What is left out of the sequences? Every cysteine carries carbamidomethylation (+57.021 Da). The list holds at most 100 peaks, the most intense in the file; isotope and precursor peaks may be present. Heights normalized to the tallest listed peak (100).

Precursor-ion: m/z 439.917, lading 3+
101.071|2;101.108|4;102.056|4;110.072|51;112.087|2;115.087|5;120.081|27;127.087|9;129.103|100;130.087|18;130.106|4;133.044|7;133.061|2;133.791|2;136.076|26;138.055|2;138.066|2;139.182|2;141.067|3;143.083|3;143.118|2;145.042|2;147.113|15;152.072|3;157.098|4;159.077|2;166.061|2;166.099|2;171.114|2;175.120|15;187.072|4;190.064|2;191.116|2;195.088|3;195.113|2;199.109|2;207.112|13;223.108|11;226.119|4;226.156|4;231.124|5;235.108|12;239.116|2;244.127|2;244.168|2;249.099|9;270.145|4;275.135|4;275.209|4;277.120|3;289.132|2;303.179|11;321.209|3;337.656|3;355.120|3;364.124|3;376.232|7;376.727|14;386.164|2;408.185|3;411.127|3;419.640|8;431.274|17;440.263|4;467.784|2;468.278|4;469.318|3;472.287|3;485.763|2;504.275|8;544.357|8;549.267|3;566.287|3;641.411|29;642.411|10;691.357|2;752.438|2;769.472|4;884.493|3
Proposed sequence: KYAADQPLKGAR (very likely, 90%)
Modified residues: none | Chemical formula: C58H96N18O17 | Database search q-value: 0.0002 | Protein: Adenosylhomocysteinase (cys-18, V5INR2) | Residues: 39-50 | Protein's organism: Neurospora crassa | Observed mass: 1316.729 Da | Residues the ladder does not order: K1-A4, G10-A11
Annotation: 175.120 y1, 303.179 y3, 431.274 y4, 544.357 y5, 641.411 y6, 321.209 y6^2+, 769.472 y7, 884.493 y8, 549.267 b5, 275.135 b5^2+, 752.438 y7-NH3, 376.727 y7-NH3^2+, 101.108 a1, 101.071 imm. Q, 112.087 imm. R-NH3, 136.076 imm. Y, 642.411 y6 M+1

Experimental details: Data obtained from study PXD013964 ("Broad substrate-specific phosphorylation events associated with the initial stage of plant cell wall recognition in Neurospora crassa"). The sample was obtained from Neurospora crassa. The sample: strain: FGSC 2489; genotype: wild type; medium: Vogel's salts, pre-grown on 2% sucrose; treatment: cellobiose; dose: 0.5%; time: 2 minute. Digestion protease: trypsin. The instrument was Q Exactive.